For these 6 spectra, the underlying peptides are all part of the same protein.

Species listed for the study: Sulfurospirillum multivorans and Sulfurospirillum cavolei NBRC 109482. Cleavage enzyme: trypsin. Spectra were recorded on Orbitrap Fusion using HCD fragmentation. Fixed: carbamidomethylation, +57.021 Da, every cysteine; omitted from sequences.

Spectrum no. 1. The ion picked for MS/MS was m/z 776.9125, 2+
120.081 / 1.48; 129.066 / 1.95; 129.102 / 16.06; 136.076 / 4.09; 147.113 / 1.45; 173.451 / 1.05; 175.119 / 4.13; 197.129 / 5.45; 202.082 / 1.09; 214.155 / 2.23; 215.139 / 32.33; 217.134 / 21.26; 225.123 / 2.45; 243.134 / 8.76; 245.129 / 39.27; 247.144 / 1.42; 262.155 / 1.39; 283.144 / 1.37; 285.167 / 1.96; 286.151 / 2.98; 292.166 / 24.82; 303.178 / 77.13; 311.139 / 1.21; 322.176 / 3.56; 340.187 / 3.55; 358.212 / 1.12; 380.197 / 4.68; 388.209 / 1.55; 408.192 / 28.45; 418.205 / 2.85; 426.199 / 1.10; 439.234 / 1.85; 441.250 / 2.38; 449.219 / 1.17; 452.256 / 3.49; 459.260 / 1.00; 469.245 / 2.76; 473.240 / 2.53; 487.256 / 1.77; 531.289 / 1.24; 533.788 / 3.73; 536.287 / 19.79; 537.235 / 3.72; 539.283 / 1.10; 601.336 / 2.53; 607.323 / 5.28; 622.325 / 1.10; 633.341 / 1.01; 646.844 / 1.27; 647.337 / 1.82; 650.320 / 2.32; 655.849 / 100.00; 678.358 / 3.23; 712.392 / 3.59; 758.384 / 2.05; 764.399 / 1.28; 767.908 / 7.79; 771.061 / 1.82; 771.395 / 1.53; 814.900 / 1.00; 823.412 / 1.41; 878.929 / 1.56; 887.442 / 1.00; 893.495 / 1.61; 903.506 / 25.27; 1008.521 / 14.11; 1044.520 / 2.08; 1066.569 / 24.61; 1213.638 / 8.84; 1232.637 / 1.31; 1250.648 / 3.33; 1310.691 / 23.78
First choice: EIPFYKPFIDQR
Confidence: almost certain
Marked peaks: 655.85 = y10++; 303.18 = y2+; 245.13 = int PF; 215.14 = a2+; 408.19 = int PFY; 903.51 = y7+; 292.17 = int YK; 1066.57 = y8+; 1310.69 = y10+; 217.13 = int PF-CO; 536.29 = int PFYK; 1213.64 = y9+; 243.13 = b2+; 767.91 = prec-H2O++; 607.32 = y9++; 175.12 = y1+; 136.08 = imm(Y); 533.79 = y8++; 712.39 = y11++; 322.18 = b3-H2O+; 340.19 = b3+; 452.26 = y7++; 1250.65 = b10+; 678.36 = y5+; 286.15 = y2-NH3+; 418.21 = y3+; 469.25 = b4-H2O+; 473.24 = int PFID; 225.12 = b2-H2O+; 650.32 = b5+; 758.38 = y6-NH3+; 285.17 = y2-H2O+; 439.23 = int FYK; 647.34 = y10-NH3++; 487.26 = b4+; 388.21 = y6++; 120.08 = imm(F); 283.14 = int FY-CO; 1232.64 = b10-H2O+; 646.84 = y10-H2O++; 531.29 = y4+; 311.14 = int FY; 358.21 = int IPF; 622.33 = a5+; 633.34 = int PFYKP; 459.26 = a4+

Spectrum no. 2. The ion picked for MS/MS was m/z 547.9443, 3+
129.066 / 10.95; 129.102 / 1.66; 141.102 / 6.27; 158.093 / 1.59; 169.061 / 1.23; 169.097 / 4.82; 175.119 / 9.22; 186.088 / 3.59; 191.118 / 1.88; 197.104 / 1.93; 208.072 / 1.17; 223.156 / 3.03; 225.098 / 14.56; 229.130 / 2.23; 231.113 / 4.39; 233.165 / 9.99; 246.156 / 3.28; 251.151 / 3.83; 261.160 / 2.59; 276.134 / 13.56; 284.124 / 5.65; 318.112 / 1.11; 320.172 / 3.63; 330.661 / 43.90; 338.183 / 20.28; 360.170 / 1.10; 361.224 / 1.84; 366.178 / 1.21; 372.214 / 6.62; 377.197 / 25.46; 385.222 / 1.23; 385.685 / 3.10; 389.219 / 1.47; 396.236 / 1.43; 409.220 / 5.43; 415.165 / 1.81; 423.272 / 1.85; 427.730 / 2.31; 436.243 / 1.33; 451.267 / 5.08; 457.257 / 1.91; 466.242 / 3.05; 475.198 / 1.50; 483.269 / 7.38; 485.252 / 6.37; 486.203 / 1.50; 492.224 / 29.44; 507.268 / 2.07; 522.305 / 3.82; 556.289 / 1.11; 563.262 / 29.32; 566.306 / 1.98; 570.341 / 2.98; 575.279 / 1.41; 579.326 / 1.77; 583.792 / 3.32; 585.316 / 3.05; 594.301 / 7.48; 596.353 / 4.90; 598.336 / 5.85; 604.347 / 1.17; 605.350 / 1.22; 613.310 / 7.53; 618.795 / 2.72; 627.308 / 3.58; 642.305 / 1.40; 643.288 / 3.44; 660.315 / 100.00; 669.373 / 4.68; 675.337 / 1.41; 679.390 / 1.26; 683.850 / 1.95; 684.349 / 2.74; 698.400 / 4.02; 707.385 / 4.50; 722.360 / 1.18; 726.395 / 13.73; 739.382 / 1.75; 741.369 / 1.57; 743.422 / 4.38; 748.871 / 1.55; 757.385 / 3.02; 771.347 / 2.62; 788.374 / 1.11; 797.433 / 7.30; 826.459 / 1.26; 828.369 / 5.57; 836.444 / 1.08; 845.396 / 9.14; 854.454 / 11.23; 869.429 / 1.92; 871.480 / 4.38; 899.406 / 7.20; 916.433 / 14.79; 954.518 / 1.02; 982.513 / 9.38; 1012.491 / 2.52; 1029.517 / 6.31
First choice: GAFISHIAGQPADMAR
Confidence: almost certain
Marked peaks: 660.32 = y6+; 330.66 = y6++; 492.22 = y4+; 563.26 = y5+; 377.20 = y3+; 338.18 = int ISH; 916.43 = y9+; 225.10 = int SH; 726.40 = b7+; 276.13 = b3+; 854.45 = b9+; 129.07 = b2+; 233.17 = int FI-CO; 982.51 = b10+; 175.12 = y1+; 845.40 = y8+; 613.31 = b6+; 797.43 = b8+; 899.41 = y9-NH3+; 485.25 = int FISH; 1029.52 = y10+; 141.10 = int PA-CO; 284.12 = int PAD; 828.37 = y8-NH3+; 409.22 = int SHIA; 451.27 = int ISHI; 169.10 = int PA; 698.40 = a7+; 251.15 = int HI; 320.17 = int ISH-H2O; 186.09 = int GQ; 627.31 = y12++; 643.29 = y6-NH3+; 583.79 = y11++; 246.16 = y2+; 385.69 = y7-H2O++; 585.32 = a6+; 223.16 = int HI-CO; 757.39 = y14++; 684.35 = y13++ iso1; 618.80 = y12-NH3++; 771.35 = y7-NH3+; 261.16 = int FI; 1012.49 = y10-NH3+; 427.73 = b9++; 229.13 = y2-NH3+; 683.85 = y13++; 197.10 = int SH-CO; 361.22 = a4+; 415.17 = int PADM; 158.09 = y1-NH3+; 748.87 = y14-NH3++; 475.20 = y4-NH3+; 486.20 = int PADMA; 389.22 = b4+; 675.34 = y13-NH3++; 575.28 = y11-NH3++; 642.31 = y6-H2O+; 826.46 = a9+; 318.11 = int ADM; 788.37 = y7+; 360.17 = y3-NH3+; 836.44 = b9-H2O+; 954.52 = a10+

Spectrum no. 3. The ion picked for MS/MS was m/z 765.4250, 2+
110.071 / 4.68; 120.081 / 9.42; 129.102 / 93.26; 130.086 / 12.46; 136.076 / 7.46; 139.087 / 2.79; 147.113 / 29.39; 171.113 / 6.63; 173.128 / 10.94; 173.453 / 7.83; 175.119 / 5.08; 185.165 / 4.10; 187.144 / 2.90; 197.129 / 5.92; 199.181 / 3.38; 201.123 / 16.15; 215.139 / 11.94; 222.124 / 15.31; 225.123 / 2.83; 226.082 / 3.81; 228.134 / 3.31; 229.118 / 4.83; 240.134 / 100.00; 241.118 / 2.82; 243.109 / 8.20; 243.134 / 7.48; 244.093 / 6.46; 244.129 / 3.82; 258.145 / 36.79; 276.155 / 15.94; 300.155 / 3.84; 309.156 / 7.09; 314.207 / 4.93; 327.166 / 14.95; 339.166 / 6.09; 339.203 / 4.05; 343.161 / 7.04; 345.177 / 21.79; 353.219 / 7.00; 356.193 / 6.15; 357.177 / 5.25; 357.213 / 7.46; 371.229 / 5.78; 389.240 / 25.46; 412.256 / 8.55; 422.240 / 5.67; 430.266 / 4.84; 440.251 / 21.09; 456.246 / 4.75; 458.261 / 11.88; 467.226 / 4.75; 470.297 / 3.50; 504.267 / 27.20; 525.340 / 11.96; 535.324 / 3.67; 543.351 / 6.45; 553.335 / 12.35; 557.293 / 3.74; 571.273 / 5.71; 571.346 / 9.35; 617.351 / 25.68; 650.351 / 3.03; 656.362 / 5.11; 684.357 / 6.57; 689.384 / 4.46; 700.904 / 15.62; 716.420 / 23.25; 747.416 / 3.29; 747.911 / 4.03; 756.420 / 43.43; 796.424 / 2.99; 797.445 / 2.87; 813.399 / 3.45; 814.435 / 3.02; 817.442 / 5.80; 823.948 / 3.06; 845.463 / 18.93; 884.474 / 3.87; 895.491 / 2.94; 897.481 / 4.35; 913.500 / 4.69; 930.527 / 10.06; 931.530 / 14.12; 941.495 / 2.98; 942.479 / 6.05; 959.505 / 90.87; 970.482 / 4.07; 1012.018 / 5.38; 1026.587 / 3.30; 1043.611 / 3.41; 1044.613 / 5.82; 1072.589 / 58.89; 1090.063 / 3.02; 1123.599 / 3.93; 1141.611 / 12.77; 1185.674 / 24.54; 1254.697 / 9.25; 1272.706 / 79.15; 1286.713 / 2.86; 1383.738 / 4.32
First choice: EKSLINEVLDLEK
Confidence: almost certain
Marked peaks: 240.13 = b2-H2O+; 129.10 = y1-H2O+; 959.51 = y8+; 1272.71 = y11+; 1072.59 = y9+; 756.42 = prec-H2O++; 258.15 = b2+; 147.11 = y1+; 504.27 = y4+; 617.35 = y5+; 389.24 = y3+; 1185.67 = y10+; 716.42 = y6+; 345.18 = b3+; 440.25 = b4-H2O+; 845.46 = y7+; 201.12 = int SL; 276.16 = y2+; 700.90 = y12++; 327.17 = b3-H2O+; 1141.61 = b10+; 130.09 = y1-NH3+; 553.34 = b5-H2O+; 215.14 = int LE-CO; 458.26 = b4+; 173.13 = int SL-CO; 571.35 = b5+; 1254.70 = b11+; 243.13 = int LE; 343.16 = int NEV; 244.09 = int NE; 543.35 = a5+; 339.17 = int INE-H2O; 942.48 = y8-NH3+; 371.23 = y3-H2O+; 357.18 = int INE; 314.21 = int SLI; 430.27 = a4+; 229.12 = int EV; 456.25 = int INEV; 913.50 = b8+; 1383.74 = b12+; 1123.60 = b10-H2O+; 226.08 = int NE-H2O; 228.13 = int IN; 1026.59 = b9+; 814.44 = b7+; 796.42 = b7-H2O+; 941.50 = y8-H2O+; 895.49 = b8-H2O+; 225.12 = int LE-H2O; 241.12 = b2-NH3+

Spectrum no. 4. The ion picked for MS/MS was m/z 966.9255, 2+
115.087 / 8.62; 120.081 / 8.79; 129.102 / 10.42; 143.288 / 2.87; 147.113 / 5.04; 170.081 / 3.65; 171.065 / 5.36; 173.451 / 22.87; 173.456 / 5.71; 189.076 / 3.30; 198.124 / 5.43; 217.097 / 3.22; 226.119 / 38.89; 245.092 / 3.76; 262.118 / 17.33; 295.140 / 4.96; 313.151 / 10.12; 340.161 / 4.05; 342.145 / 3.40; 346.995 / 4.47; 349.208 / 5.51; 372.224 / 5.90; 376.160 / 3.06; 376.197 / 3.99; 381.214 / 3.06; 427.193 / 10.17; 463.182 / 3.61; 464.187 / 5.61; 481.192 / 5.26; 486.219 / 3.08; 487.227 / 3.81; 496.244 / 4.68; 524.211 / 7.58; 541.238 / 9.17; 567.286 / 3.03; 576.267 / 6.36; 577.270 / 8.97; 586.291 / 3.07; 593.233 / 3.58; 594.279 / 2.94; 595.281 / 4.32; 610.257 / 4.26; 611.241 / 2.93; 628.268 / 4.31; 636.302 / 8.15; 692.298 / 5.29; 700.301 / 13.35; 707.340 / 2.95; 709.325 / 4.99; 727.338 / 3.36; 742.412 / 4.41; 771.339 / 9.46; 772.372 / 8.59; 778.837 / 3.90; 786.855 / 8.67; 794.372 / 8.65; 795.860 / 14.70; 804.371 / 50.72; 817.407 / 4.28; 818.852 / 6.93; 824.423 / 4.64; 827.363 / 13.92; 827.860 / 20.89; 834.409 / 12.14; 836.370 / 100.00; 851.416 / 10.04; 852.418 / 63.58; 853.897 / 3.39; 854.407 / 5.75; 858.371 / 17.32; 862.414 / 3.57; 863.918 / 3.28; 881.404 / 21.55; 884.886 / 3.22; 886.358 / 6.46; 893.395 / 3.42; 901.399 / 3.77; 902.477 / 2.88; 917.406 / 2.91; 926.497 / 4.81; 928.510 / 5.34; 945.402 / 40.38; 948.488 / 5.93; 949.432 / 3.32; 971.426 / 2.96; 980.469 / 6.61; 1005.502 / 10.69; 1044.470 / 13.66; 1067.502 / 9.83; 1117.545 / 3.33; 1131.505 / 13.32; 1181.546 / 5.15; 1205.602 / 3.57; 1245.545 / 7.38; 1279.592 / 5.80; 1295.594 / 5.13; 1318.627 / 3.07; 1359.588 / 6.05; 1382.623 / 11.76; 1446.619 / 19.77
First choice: FNPQSNNSVSSAGM(ox)M(ox)TTK
Confidence: almost certain
Marked peaks: 836.37 = y16++; 804.37 = y16-CH4SO++; 945.40 = y9+; 881.40 = y9-CH4SO+; 827.86 = y16-NH3++; 1446.62 = y14+; 262.12 = b2+; 858.37 = y8+; 827.36 = y16-H2O++; 1044.47 = y10+; 700.30 = y6+; 1131.51 = y11+; 1382.62 = y14-CH4SO+; 129.10 = y1-H2O+; 427.19 = int NPQS; 313.15 = int PQS; 1067.50 = y11-CH4SO+; 771.34 = y7+; 541.24 = int PQSNN; 120.08 = imm(F); 794.37 = y8-CH4SO+; 636.30 = y6-CH4SO+; 1245.55 = y12+; 980.47 = y10-CH4SO+; 1359.59 = y13+; 349.21 = y3+; 1181.55 = y12-CH4SO+; 1295.59 = y13-CH4SO+; 147.11 = y1+; 295.14 = int PQS-H2O; 496.24 = y4+; 628.27 = int PQSNNS; 340.16 = int NPQ; 778.84 = y15-H2O++; 487.23 = b4+; 245.09 = b2-NH3+; 893.40 = y17++; 342.15 = b3-NH3+; 971.43 = b9-NH3+; 707.34 = y7-CH4SO+

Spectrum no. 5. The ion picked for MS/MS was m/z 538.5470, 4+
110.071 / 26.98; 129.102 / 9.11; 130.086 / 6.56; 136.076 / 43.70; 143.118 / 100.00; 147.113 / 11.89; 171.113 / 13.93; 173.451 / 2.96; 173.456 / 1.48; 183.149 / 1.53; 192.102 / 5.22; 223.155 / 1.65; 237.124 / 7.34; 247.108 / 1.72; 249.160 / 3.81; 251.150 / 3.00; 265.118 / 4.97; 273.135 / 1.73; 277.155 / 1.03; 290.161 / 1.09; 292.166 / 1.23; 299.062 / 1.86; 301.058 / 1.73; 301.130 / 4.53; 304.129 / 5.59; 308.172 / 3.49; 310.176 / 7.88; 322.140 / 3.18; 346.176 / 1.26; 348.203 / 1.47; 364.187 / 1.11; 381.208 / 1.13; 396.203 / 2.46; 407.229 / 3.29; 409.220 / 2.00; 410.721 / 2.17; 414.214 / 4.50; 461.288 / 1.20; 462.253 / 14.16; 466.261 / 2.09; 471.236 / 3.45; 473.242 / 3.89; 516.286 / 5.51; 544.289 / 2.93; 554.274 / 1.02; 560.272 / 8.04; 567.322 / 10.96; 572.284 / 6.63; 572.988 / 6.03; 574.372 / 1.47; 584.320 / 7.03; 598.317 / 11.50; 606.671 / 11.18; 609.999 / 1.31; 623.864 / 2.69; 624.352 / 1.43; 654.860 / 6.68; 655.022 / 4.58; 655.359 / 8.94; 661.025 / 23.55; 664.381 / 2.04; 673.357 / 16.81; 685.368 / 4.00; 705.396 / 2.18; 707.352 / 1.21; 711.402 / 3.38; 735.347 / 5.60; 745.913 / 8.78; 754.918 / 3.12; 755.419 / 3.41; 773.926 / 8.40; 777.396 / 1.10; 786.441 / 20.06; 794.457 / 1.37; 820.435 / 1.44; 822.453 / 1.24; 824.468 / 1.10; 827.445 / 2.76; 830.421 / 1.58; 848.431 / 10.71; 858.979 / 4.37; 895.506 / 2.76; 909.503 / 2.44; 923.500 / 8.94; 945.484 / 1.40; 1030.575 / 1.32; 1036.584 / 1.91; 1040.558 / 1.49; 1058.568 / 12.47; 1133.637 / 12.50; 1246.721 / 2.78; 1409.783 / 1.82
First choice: GIYTGLHYIPLHLLSYYK
Confidence: almost certain
Marked peaks: 143.12 = a2+; 136.08 = imm(Y); 110.07 = imm(H); 661.03 = y16+++; 786.44 = y6+; 673.36 = y5+; 462.25 = y7++; 171.11 = b2+; 1133.64 = y9+; 147.11 = y1+; 606.67 = y15+++; 567.32 = y9++; 129.10 = y1-H2O+; 923.50 = y7+; 773.93 = y12++; 560.27 = y4+; 310.18 = y2+; 237.12 = y3++; 130.09 = y1-NH3+; 572.99 = y14+++; 304.13 = int YTG-H2O; 516.29 = y12+++; 265.12 = int YT; 301.13 = int HY; 414.21 = int LHY; 858.98 = y14++; 473.24 = y3+; 249.16 = int IY-CO; 308.17 = int GLH; 471.24 = int GLHY; 322.14 = int YTG; 251.15 = int LH; 1246.72 = y10+; 623.86 = y10++; 909.50 = y15++; 705.40 = y11++; 409.22 = int TGLH; 1036.58 = y8+; 1409.78 = y11+; 273.14 = int HY-CO; 247.11 = int YT-H2O; 223.16 = int LH-CO; 574.37 = int PLHLL; 348.20 = int PLH; 346.18 = int LSY-H2O; 292.17 = y2-H2O+; 461.29 = int IPLH; 364.19 = int LSY; 277.16 = int IY

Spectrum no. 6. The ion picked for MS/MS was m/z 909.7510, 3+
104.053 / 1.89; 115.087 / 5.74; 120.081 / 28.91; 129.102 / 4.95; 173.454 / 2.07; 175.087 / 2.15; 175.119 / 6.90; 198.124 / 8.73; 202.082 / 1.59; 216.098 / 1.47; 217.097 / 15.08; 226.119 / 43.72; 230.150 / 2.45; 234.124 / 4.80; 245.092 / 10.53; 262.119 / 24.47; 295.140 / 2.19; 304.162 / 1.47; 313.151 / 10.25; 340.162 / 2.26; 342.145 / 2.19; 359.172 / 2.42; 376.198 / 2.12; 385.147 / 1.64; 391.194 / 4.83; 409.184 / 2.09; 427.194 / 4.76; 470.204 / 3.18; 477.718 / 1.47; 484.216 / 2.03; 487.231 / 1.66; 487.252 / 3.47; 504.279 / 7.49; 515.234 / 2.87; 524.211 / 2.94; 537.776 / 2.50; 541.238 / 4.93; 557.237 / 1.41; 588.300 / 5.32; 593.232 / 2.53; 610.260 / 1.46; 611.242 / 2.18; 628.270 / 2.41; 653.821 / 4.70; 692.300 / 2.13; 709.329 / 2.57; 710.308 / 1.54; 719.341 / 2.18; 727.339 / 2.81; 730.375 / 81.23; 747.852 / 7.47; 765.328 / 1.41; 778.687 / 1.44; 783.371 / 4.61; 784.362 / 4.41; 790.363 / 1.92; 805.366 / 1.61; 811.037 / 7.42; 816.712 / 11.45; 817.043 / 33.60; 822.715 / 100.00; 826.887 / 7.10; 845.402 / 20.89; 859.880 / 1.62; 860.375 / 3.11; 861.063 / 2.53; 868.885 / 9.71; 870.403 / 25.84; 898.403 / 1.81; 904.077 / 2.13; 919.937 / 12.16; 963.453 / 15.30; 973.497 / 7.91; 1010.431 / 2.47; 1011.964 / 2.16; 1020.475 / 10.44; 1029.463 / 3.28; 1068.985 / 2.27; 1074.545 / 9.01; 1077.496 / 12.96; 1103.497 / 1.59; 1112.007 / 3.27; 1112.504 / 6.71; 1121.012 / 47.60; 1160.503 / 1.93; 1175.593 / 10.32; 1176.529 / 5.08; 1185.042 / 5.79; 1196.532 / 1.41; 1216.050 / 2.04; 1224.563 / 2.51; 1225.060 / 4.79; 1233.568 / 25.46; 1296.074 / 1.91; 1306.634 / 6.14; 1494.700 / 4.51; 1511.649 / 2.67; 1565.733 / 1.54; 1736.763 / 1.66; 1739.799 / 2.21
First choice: FNPQSNNSVSSAGMMTTKDPELSER
Confidence: almost certain
Marked peaks: 822.72 = y23+++; 730.38 = y6+; 1121.01 = y21++; 226.12 = int PQ; 120.08 = imm(F); 870.40 = y16++; 262.12 = b2+; 845.40 = y7+; 963.45 = y18++; 1077.50 = y20++; 919.94 = y17++; 245.09 = b2-NH3+; 1020.48 = y19++; 1175.59 = y10+; 313.15 = int PQS; 1074.55 = y9+; 198.12 = int PQ-CO; 973.50 = y8+; 504.28 = y4+; 747.85 = y13++; 826.89 = y15++; 175.12 = y1+; 1112.50 = y21-H2O++ iso1; 1306.63 = y11+; 1185.04 = y22++; 588.30 = y10++; 1176.53 = y22-NH3++; 541.24 = int PQSNN; 391.19 = y3+; 234.12 = a2+; 1225.06 = y23-NH3++; 427.19 = int NPQS; 653.82 = y11++; 783.37 = y14++; 1494.70 = y13+; 487.25 = y8++; 1112.01 = y21-H2O++; 470.20 = b4-NH3+; 1224.56 = y23-H2O++; 537.78 = y9++; 230.15 = int TK; 359.17 = b3+; 628.27 = int PQSNNS; 1068.99 = y20-NH3++; 340.16 = int NPQ; 1739.80 = y16+; 342.15 = b3-NH3+; 295.14 = int PQS-H2O; 719.34 = y12++; 1011.96 = y19-NH3++; 904.08 = prec-NH3+++; 790.36 = y22+++; 104.05 = imm(M); 487.23 = b4+; 202.08 = int SN; 1565.73 = y14+; 216.10 = int QS; 304.16 = y2+; 557.24 = b5-NH3+

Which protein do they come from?
3-amino-5-hydroxybenzoic acid synthase family protein (SMUL_1930, A0AA86E021, Sulfurospirillum multivorans).

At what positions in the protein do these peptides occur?
EIPFYKPFIDQR (3-14), EKSLINEVLDLEK (15-27), GAFISHIAGQPADMAR (124-139), FNPQSNNSVSSAGMMTTK (180-197), FNPQSNNSVSSAGMMTTKDPELSER (180-204), GIYTGLHYIPLHLLSYYK (311-328).

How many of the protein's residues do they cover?
84 of 377 residues covered (22%).